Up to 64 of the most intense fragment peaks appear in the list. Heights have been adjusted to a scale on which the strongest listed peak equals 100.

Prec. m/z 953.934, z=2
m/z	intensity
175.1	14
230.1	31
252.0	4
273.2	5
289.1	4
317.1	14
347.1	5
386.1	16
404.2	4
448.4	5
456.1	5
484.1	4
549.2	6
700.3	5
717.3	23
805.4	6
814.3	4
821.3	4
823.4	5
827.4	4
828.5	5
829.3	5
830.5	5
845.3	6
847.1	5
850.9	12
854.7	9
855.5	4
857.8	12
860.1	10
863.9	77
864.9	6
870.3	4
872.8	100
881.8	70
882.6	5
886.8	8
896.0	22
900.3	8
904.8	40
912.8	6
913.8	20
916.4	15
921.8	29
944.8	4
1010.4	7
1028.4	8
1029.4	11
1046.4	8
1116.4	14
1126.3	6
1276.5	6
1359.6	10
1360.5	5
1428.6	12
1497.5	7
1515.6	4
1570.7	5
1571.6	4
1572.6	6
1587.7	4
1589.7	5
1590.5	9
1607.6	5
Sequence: (tmt)-SS(ph)M(ox)C(cam)SLAQPATTTAR
Confidence: 90%
PTMs: a TMT 6/10/11-plex tag on the N-terminus, phosphorylation on S2, oxidation on M3 and carbamidomethylation on C4; Theoretical neutral mass: 1905.8529 Da; Explained intensity: 29%; Bonds covered: 12 of 14; Precursor neutral mass: 1905.853 Da
Annotation: 904.8 [precursor-H3PO4++], 717.3 [y7+], 386.1 [b2-H3PO4+], 916.4 [y9+], 1116.4 [y11+], 175.1 [y1+], 317.1 [b1+], 1029.4 [y10+], 860.1 [b5-H2O+], 1590.5 [y14+], 1276.5 [y12+], 845.3 [y8+], 1572.6 [y14-H2O+], 549.2 [y5+], 700.3 [y7-NH3+], 448.4 [y4+], 828.5 [y8-NH3+], 456.1 [a2+], 347.1 [y3+], 289.1 [a1+], 827.4 [y8-H2O+], 484.1 [b2+], 944.8 [precursor-H2O++]

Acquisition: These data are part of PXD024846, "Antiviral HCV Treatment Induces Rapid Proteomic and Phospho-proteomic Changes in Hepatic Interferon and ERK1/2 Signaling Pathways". The sample was sourced from Homo sapiens. Sample conditions: material: liver biopsy; clinical group: chronic hepatitis C virus infection; treatment: before and after direct-acting antiviral therapy mixed in TMT plex. MS instrument: Orbitrap Fusion. Fragment tolerance: 0.5 m/z.